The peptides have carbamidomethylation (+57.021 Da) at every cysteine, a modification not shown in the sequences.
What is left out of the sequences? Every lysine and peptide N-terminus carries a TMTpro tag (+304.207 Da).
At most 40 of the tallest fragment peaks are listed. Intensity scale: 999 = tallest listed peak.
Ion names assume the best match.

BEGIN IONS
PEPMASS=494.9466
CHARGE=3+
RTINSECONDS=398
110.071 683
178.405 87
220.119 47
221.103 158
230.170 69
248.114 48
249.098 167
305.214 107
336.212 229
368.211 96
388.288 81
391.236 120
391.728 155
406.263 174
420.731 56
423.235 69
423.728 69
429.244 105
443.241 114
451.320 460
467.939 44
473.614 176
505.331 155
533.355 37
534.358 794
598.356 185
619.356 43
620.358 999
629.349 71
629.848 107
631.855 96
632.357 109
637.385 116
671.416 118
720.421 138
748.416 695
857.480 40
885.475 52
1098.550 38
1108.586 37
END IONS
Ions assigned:
- b3, 620.358
- y2-CH4SO, 534.358
- b4, 748.416
- H immonium, 110.071
- y1, 451.320
- y3-CH4SO(2+), 336.212
- y2, 598.356
- prec-CH4SO(3+), 473.614
- b1, 406.263
- b2, 505.331
- a4, 720.421
- y3-CH4SO, 671.416
- b5(2+), 443.241
- whole tag, 305.214
- y3(2+), 368.211
- y4-NH3(2+), 423.728
- b5, 885.475
- a5, 857.480
Proposed peptide: TVDQHM(+15.99)K
Estimated confidence: very high, 99%
Modified residues: oxidation on M6
Chemical formula: C51[13C]14H109N13[15N]4O19S
Calculated monoisotopic mass: 1481.8157 Da
Precursor error: +1.5 ppm
Explained intensity: 74%
Cleavages seen: 6 of 6
Source protein: Transcriptional regulator QRICH1 (QRICH1, Q2TAL8)
Position in protein: 638-644
Observed mass: 1481.818 Da
Order not fixed by the main ion series: none

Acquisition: The sample derives from Homo sapiens. Cells lysed in 8 M urea/EPPS, reduced (TCEP), alkylated (iodoacetamide), methanol-chloroform precipitated, trypsin digested, TMT labelled and fractionated; analysed on Orbitrap Fusion Lumos. Digestion enzyme: trypsin. For these measurements the instrument was Orbitrap Fusion Lumos and fragmentation was done by HCD.